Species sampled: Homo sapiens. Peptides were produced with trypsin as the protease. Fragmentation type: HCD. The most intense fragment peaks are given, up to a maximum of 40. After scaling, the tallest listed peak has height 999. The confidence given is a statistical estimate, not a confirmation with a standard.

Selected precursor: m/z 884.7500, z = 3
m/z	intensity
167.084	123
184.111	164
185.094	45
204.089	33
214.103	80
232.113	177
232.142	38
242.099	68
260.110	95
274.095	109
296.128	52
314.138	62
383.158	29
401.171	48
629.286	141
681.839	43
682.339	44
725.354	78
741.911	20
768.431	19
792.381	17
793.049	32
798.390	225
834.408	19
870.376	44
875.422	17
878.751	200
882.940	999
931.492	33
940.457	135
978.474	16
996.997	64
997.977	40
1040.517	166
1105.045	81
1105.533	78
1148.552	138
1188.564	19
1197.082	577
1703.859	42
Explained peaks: 232.142 [y2]; 978.474 [y10]; 681.839 [y13++]; 725.354 [y14++]; 834.408 [y16++]; 882.940 [y17++]; 940.457 [y18++]; 996.997 [y19++]; 1040.517 [y20++]; 1105.045 [y21++]; 1148.552 [y22++]; 1197.082 [y23++]; 798.390 [y23+++]; 260.110 [b2]; 1188.564 [y23-NH3++]; 242.099 [b2-H2O]; 870.376 [b8-H2O]; 232.113 [a2]; 878.751 [prec-H2O+++]; 167.084 [int(PS-H2O)]; 185.094 [int(PS)]; 296.128 [int(PSE-H2O)]; 314.138 [int(PSE)]; 401.171 [int(PSES)]; 629.286 [int(PSESLD)]; 682.339 [y13++ iso1]
Hits:
* QMPSESLDPAFSPRMPSSGFAAEGR - 90%
Mods: none | Molecular formula: C113H174N32O38S2 | Error: +6.5 ppm | Explained intensity: 84% | Source protein: BRISC complex subunit Abraxas 2 (ABRAXAS2, Q15018) | Protein's organism: Homo sapiens | Measured neutral mass: 2651.228 Da | Residues the ladder does not order: Q1-M2, A10-F11, P13-M15, P16-E23, G24-R25